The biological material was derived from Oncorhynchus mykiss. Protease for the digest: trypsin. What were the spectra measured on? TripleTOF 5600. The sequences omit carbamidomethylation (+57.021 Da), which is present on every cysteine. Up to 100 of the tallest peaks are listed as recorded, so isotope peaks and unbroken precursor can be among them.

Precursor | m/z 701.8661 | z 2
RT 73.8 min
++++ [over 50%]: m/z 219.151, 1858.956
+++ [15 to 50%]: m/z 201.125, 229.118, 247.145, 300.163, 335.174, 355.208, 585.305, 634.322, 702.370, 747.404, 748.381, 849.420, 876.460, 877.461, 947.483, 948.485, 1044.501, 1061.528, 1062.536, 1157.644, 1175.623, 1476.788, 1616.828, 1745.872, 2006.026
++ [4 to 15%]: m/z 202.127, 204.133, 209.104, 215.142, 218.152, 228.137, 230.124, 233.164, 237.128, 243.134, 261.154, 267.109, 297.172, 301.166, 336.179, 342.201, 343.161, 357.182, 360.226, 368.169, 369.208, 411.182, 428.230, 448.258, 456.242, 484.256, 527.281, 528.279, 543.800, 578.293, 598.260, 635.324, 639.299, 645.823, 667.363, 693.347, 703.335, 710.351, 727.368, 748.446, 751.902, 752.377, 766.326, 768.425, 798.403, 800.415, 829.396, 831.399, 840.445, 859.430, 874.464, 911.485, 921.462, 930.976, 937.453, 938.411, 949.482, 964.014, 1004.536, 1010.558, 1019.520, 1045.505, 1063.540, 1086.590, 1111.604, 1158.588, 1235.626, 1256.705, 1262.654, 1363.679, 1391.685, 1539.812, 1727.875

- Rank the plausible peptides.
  {"DLLNAELGEIMGK": "firm"}

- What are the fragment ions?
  {"204.133": "y2", "335.174": "y3", "448.258": "y4", "634.322": "y6", "747.404": "y7", "947.483": "y9", "1061.528": "y10", "229.118": "b2", "342.201": "b3", "456.242": "b4", "527.281": "b5", "859.430": "y8-17", "1044.501": "y10-17", "639.299": "b6-17", "752.377": "b7-17", "937.453": "b9-18", "201.125": "a2", "693.347": "precursor-17^2+", "202.127": "a2 13C", "336.179": "y3 13C", "635.324": "y6 13C", "1045.505": "y10-17 13C"}

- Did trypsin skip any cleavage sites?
  The peptide contains none.

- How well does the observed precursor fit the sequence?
  Theory gives m/z 701.8660; the error is then +0.2 ppm.